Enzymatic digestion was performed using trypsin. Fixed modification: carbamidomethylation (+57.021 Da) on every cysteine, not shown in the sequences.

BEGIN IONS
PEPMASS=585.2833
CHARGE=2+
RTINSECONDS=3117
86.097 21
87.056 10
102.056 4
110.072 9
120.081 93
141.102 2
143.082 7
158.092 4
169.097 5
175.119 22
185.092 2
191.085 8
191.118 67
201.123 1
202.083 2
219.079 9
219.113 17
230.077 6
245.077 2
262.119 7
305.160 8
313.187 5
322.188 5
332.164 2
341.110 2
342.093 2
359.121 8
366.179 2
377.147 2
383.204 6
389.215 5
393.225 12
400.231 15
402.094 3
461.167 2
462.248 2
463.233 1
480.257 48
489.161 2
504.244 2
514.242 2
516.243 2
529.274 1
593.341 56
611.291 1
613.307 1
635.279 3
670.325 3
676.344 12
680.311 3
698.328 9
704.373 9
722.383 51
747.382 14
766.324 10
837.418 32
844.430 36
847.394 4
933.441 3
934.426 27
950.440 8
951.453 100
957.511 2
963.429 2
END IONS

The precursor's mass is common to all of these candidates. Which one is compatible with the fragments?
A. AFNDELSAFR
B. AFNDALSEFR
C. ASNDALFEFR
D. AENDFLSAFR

Answer: A, AFNDELSAFR. b and y ion matches: 9 for A, 6 for B, 2 for C and 5 for D.

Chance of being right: 99%
What each peak is: imm(L/I) at 86.097, imm(N) at 87.056, imm(E) at 102.056, imm(F) at 120.081, y1-NH3 at 158.092, y1 at 175.119, a2 at 191.118, int LS at 201.123, int ND-CO at 202.083, b2 at 219.113, int ND at 230.077, int DE at 245.077, int FN at 262.119, a3 at 305.160, y2 at 322.188, int NDE-H2O at 341.110, int NDE at 359.121, int FND at 377.147, y3 at 393.225, y4-H2O at 462.248, y4-NH3 at 463.233, y4 at 480.257, y5 at 593.341, y6-H2O at 704.373, y6 at 722.383, y7 at 837.418, y8-H2O at 933.441, y8-NH3 at 934.426, y8 at 951.453
Apparently also in the isolation window: SPFTQHVLPAFEPQR/3 at m/z 585.31, with b2 at 185.092, y3 at 400.231, y4 at 529.274, y5 at 676.344, b6 at 698.328, y6 at 747.382, y7 at 844.430, y8 at 957.511